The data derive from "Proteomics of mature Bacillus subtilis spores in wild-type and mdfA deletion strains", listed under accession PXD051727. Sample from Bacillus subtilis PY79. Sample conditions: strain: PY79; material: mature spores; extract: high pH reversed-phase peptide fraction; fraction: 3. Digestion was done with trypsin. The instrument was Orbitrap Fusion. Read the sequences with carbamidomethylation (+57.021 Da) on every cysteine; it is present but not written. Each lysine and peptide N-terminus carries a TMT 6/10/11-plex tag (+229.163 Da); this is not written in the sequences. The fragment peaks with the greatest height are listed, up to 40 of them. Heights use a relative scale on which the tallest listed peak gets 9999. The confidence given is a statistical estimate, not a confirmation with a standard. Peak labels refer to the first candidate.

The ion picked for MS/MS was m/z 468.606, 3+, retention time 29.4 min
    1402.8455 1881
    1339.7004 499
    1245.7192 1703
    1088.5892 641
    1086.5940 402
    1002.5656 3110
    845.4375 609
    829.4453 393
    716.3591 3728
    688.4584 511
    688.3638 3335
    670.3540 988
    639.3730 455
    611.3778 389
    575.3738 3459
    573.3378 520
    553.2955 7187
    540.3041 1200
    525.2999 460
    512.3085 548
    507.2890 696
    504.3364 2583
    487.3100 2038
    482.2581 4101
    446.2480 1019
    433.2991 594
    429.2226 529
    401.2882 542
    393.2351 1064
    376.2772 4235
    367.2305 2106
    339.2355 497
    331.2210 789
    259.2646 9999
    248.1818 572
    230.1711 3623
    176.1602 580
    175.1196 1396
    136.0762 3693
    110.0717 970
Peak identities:
ion	m/z
immonium H	110.07
immonium Y	136.08
cleaved tag	230.17
a1	339.24
b1	367.23
y1	376.28
b2	482.26
y2-NH3	487.31
y2	504.34
a3	525.30
b3	553.30
y3	575.37
a4	688.36
y4	688.46
b4	716.36
b5	829.45
What it could be:
  HN(deam)AYLAQK (99%)
From protein: Phosphoenolpyruvate-protein phosphotransferase (ptsI, P08838)
Species: Bacillus subtilis
Measured neutral mass: 1402.796 Da
Stretches of unproven order: none